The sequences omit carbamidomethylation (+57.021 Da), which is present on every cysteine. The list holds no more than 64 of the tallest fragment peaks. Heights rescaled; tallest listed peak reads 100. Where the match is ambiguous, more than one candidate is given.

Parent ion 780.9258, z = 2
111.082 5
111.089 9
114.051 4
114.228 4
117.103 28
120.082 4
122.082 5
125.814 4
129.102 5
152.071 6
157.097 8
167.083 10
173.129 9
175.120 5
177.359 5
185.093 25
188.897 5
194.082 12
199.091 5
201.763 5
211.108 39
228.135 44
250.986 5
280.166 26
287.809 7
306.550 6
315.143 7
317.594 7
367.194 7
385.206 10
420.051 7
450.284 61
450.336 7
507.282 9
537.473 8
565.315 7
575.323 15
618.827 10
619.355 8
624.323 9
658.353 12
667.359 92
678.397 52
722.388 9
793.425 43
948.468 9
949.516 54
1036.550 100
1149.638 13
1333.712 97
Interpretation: VQPSISGVDLDKFR
Reliability: 99%
Modified residues: none
Precursor mass error: +4.0 ppm
Matched intensity: 75%
Backbone bonds with an ion: 10 of 13
From protein: Secretagogin (SCGN, O76038)
Position in protein: 233-246
Species: Homo sapiens
Precursor neutral mass: 1559.837 Da
Residues whose order the peaks leave open: V1-Q2, G7-V8, K12-F13
Fragment assignments: 120.08 (Imm-F), 129.10 (int GV-CO), 157.10 (int GV), 167.08 (int PS-H2O), 175.12 (y1), 185.09 (int PS), 211.11 (b2-NH3), 228.14 (b2), 450.28 (y3), 565.32 (y4), 575.32 (y10^2), 618.83 (y11^2), 658.35 (y12-H2O^2), 667.36 (y12^2), 678.40 (y5), 722.39 (y13-H2O^2), 793.43 (y6), 949.52 (y8), 1036.55 (y9), 1149.64 (y10), 1333.71 (y12)

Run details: Sample species: Homo sapiens. The technique used to fragment the peptides was HCD.